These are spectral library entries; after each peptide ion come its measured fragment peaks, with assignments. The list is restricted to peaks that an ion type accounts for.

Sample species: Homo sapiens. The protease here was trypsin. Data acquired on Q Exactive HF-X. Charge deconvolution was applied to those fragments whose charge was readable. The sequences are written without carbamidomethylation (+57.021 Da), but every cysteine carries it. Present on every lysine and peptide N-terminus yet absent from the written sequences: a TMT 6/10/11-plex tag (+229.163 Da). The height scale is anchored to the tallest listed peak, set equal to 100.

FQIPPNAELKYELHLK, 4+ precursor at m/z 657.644
102.055, 6 (imm E)
110.072, 34 (imm H)
120.081, 15 (imm F)
136.076, 14 (imm Y)
223.156, 4 (internal-LH-CO)
230.171, 52 (cleaved tag)
251.151, 7 (internal-LH)
309.157, 10 (internal-PPN)
376.277, 44 (y1)
377.240, 18 (b1)
380.194, 4 (internal-ELH)
477.304, 8 (a2)
489.361, 43 (y2)
505.299, 100 (b2)
509.237, 4 (internal-PPNAE)
590.388, 20 (a3)
618.384, 67 (b3)
626.421, 30 (y3)
715.436, 4 (b4)
739.506, 8 (y4)
763.458, 4 (internal-ELKY)
882.529, 4 (internal-PNAELK)
1031.613, 5 (y6)
1388.873, 7 (y7)
1501.956, 8 (y8)
1596.956, 4 (b10)
1631.002, 4 (y9)
1702.038, 7 (y10)
1816.081, 8 (y11)
1889.065, 7 (b12)
1913.134, 20 (y12)
2010.185, 10 (y13)
Reliability: high

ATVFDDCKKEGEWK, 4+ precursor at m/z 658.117
230.171, 45 (cleaved tag)
273.213, 5 (a1)
301.208, 9 (b1)
376.277, 9 (y1)
402.256, 7 (b2)
501.326, 6 (b3)
562.357, 8 (y2)
748.421, 8 (y4)
763.421, 11 (b5)
878.448, 12 (b6)
1752.010, 24 (y8)
1867.039, 15 (y9)
2068.106, 4 (b12)
2329.250, 5 (y13)
2629.455, 100 (precursor)
Reliability: high

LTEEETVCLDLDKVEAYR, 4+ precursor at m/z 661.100
102.055, 38 (imm E)
133.043, 29 (imm C(cam))
136.076, 17 (imm Y)
175.120, 38 (y1)
230.171, 65 (cleaved tag)
315.260, 11 (a1)
321.157, 10 (y2-NH3)
343.255, 27 (b1)
389.150, 16 (internal-CLD)
409.221, 27 (y3)
444.303, 26 (b2)
538.264, 10 (y4)
545.351, 10 (a3)
573.346, 61 (b3)
674.394, 16 (a4)
702.389, 72 (b4)
803.438, 18 (a5)
831.433, 71 (b5)
904.486, 10 (a6)
914.470, 61 (b6-H2O)
932.480, 51 (b6)
994.591, 70 (y6)
1109.616, 23 (y7)
1222.703, 77 (y8)
1337.731, 74 (y9)
1450.816, 60 (y10)
1593.824, 11 (y11-NH3)
1610.847, 100 (y11)
1709.916, 21 (y12)
Reliability: high